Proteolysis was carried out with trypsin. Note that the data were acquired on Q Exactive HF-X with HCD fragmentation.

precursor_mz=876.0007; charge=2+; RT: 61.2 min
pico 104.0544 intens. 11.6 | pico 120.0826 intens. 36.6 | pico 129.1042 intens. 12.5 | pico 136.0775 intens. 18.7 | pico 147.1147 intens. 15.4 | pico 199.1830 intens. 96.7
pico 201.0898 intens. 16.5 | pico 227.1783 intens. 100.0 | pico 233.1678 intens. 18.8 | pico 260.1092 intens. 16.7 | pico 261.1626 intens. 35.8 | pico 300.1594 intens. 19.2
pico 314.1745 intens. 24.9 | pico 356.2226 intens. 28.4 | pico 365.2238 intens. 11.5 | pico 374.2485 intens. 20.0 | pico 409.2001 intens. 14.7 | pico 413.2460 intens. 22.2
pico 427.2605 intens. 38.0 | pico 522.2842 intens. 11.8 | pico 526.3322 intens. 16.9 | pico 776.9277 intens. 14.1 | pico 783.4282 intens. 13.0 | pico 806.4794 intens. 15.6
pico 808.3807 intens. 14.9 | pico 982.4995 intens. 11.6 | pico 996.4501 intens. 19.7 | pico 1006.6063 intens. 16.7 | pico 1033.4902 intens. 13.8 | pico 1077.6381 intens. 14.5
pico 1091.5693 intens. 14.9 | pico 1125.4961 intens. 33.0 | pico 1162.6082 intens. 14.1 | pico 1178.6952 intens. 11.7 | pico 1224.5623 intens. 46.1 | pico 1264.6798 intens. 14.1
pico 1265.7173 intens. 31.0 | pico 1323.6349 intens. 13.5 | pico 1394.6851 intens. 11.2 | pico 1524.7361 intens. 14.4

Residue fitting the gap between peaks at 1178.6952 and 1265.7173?
The separation is 87.0221, consistent with serine (S) at residue mass 87.0320.

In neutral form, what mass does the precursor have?
From (m/z − 1.00728) × 2 we get 1749.987 Da.

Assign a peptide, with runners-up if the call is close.
ILMQSTASLASLGIFAK
Conf.: confident

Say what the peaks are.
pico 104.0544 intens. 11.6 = immonium M | pico 120.0826 intens. 36.6 = immonium F | pico 129.1042 intens. 12.5 = y1-H2O | pico 136.0775 intens. 18.7 = n/a | pico 147.1147 intens. 15.4 = y1 | pico 199.1830 intens. 96.7 = a2
pico 201.0898 intens. 16.5 = n/a | pico 227.1783 intens. 100.0 = b2 | pico 233.1678 intens. 18.8 = n/a | pico 260.1092 intens. 16.7 = n/a | pico 261.1626 intens. 35.8 = n/a | pico 300.1594 intens. 19.2 = n/a
pico 314.1745 intens. 24.9 = n/a | pico 356.2226 intens. 28.4 = n/a | pico 365.2238 intens. 11.5 = y3 | pico 374.2485 intens. 20.0 = n/a | pico 409.2001 intens. 14.7 = n/a | pico 413.2460 intens. 22.2 = n/a
pico 427.2605 intens. 38.0 = n/a | pico 522.2842 intens. 11.8 = n/a | pico 526.3322 intens. 16.9 = n/a | pico 776.9277 intens. 14.1 = n/a | pico 783.4282 intens. 13.0 = n/a | pico 806.4794 intens. 15.6 = y8
pico 808.3807 intens. 14.9 = n/a | pico 982.4995 intens. 11.6 = n/a | pico 996.4501 intens. 19.7 = n/a | pico 1006.6063 intens. 16.7 = y10 | pico 1033.4902 intens. 13.8 = n/a | pico 1077.6381 intens. 14.5 = y11
pico 1091.5693 intens. 14.9 = n/a | pico 1125.4961 intens. 33.0 = n/a | pico 1162.6082 intens. 14.1 = n/a | pico 1178.6952 intens. 11.7 = y12 | pico 1224.5623 intens. 46.1 = n/a | pico 1264.6798 intens. 14.1 = n/a
pico 1265.7173 intens. 31.0 = y13 | pico 1323.6349 intens. 13.5 = n/a | pico 1394.6851 intens. 11.2 = n/a | pico 1524.7361 intens. 14.4 = n/a
Probable second peptide in the scan: LIEAVVETDEELMMK, 2+, precursor 875.44. Ions: b3 356.2226, y3 409.2001, b4 427.2605, y4 522.2842, b5 526.3322, y8 996.4501, y9 1125.4961, y10 1224.5623, y11 1323.6349